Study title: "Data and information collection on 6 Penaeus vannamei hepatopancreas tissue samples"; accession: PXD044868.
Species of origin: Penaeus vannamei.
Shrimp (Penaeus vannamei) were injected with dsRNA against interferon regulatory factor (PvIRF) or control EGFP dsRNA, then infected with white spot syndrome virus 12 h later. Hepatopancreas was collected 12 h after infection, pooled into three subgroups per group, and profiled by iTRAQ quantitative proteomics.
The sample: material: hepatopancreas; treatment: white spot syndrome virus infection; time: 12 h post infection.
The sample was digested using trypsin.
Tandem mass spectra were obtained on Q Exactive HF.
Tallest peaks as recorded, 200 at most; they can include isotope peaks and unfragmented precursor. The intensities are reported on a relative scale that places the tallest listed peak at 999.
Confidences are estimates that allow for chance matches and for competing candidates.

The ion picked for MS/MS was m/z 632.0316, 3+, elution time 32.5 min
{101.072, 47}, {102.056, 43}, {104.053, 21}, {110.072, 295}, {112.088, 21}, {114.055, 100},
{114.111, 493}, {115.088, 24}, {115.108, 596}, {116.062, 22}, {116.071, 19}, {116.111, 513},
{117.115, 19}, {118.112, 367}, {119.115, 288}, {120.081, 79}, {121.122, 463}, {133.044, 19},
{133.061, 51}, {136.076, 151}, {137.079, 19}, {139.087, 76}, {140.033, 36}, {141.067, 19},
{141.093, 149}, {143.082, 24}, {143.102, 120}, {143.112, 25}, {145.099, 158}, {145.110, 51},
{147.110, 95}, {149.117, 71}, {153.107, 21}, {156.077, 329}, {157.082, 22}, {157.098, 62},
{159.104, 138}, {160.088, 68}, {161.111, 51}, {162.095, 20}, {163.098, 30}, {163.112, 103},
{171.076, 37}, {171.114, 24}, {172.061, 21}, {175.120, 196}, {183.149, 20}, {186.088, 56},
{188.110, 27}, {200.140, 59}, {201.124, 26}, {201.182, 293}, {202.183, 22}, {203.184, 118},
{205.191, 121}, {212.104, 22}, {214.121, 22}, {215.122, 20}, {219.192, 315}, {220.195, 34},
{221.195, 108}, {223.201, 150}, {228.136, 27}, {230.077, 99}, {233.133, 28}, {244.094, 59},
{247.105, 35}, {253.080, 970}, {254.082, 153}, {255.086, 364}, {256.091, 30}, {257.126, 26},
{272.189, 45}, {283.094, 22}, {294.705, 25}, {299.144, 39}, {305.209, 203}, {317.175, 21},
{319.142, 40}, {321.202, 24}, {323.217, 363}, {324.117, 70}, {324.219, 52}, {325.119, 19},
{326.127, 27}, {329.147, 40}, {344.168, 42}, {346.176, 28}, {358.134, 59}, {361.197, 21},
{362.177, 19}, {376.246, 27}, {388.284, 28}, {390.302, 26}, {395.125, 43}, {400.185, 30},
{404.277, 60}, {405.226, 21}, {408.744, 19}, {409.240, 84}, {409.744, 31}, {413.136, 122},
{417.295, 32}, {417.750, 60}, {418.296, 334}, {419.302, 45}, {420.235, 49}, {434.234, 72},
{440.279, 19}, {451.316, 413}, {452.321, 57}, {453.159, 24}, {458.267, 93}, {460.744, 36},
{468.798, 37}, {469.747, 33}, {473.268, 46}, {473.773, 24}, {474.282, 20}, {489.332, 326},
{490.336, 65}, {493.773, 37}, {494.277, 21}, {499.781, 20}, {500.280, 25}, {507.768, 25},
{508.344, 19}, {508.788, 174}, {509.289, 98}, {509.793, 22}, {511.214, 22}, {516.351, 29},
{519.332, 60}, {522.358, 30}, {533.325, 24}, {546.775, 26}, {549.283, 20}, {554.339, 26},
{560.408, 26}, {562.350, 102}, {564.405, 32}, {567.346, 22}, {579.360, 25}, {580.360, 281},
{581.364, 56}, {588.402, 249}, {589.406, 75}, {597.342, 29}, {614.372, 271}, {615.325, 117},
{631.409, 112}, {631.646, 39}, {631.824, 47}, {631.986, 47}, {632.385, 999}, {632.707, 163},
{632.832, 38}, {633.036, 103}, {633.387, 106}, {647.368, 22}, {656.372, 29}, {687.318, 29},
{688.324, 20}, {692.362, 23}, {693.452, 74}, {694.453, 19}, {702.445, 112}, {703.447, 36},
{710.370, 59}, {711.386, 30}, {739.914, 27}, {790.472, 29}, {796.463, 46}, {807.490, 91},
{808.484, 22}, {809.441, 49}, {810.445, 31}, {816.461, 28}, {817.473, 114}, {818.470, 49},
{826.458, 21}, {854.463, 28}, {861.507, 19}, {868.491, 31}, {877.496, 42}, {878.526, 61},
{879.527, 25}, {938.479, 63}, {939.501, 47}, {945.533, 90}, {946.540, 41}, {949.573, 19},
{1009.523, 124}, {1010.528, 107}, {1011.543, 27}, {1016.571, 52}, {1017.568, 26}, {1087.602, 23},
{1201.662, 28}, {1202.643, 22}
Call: (+304.21)-IAVNDQAANIEK(+304.21) (99%)
Modified residues: an iTRAQ 8-plex tag on the N-terminus and an iTRAQ 8-plex tag on K12
Elemental formula: C68[13C]14H140N22[15N]2O26
Theoretical neutral mass: 1893.0781 Da
Precursor error: -2.7 ppm
Matched intensity: 34%
Bonds covered: 11 of 11
Residues the ladder does not order: none
Labelled peaks: 115.108 tag reporter, 116.111 tag reporter, 114.111 tag reporter, 121.122 tag reporter, 451.316 y_1, 118.112 tag reporter, 418.296 b_1, 489.332 b_2, 119.115 tag reporter, 580.360 y_2, 588.402 b_3, 817.473 b_5, 702.445 b_4, 562.350 y_2-H2O, 807.490 y_4, 945.533 b_6, 589.406 b_3 isotope, 693.452 y_3, 490.336 b_2 isotope, 878.526 y_5, 358.134 internal NDQ, 452.321 y_1 isotope, 581.364 y_2 isotope, 1016.571 b_7, 818.470 b_5 isotope, 101.072 imm. Q, 419.302 b_1 isotope, 102.056 imm. E, 946.540 b_6 isotope, 329.147 internal VND, 703.447 b_4 isotope, 400.185 internal AVND, 790.472 y_4-NH3, 1201.662 b_9, 560.408 a_3, 257.126 internal AAN, 390.302 a_1, 1017.568 b_7 isotope, 879.527 y_5 isotope, 1087.602 b_8, 949.573 y_6, 694.453 y_3 isotope, 117.115 tag reporter, 861.507 y_5-NH3